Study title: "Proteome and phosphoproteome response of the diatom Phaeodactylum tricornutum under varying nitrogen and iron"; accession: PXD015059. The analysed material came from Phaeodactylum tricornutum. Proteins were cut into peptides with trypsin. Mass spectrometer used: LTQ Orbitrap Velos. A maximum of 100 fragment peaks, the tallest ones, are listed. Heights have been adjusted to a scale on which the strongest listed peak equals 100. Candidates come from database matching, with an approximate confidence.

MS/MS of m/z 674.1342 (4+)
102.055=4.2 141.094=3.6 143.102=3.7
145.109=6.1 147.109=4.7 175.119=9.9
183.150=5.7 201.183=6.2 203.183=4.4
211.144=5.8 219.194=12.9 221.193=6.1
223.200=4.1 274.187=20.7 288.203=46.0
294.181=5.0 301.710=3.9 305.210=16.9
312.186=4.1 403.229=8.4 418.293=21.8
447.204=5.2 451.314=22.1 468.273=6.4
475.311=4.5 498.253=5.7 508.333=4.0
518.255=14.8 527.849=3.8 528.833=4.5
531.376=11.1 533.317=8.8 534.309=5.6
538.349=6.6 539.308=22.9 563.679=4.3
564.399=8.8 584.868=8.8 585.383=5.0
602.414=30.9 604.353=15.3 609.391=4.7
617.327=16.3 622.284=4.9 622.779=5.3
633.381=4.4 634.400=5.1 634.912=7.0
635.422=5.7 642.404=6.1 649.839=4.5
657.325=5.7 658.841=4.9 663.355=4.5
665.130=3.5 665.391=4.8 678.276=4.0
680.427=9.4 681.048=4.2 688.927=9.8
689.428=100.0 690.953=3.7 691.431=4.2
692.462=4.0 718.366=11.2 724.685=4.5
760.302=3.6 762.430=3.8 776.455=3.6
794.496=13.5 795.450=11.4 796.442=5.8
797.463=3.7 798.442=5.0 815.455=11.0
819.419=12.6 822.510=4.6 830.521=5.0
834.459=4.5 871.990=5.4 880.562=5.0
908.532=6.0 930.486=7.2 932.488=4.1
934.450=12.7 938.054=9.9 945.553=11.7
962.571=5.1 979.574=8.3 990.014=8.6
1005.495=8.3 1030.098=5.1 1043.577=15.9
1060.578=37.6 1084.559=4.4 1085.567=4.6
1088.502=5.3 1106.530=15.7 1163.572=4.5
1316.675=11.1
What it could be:
#1 (itraq8)-LLAIDDK(itraq8)PLTADTTVEDVR: secure
Modified residues: an iTRAQ 8-plex tag on the N-terminus and an iTRAQ 8-plex tag on K7 | Elemental formula: C104[13C]14H201N29[15N]2O39 | Monoisotopic mass: 2692.5108 Da | Share of listed intensity explained: 46% | Source protein: C-terminal processing peptidase (PHATRDRAFT_49652, B7GBC3) | Protein positions: 370-388 | Species: Phaeodactylum tricornutum | Neutral mass: 2692.508 Da | Order not fixed by the main ion series: P8-L9, E16-D17
Peak annotations: 102.055 (immonium E), 175.119 (y1), 183.150 (PL-CO internal), 211.144 (PL internal), 274.187 (y2), 305.210 (tag ion), 418.293 (b1), 498.253 (PLTAD internal), 518.255 (y4), 531.376 (b2), 602.414 (b3), 617.327 (y5), 649.839 (y12-H2O^2), 658.841 (y12^2), 680.427 (b7-H2O^2), 689.428 (b7^2), 718.366 (y6), 794.496 (b9^2), 819.419 (y7), 830.521 (b5), 932.488 (y14^2), 934.450 (y8), 938.054 (b12^2), 945.553 (b6), 979.574 (b13-H2O^2), 990.014 (y15^2), 1005.495 (y9), 1030.098 (b14-H2O^2), 1088.502 (y10-H2O), 1106.530 (y10), 1316.675 (y12)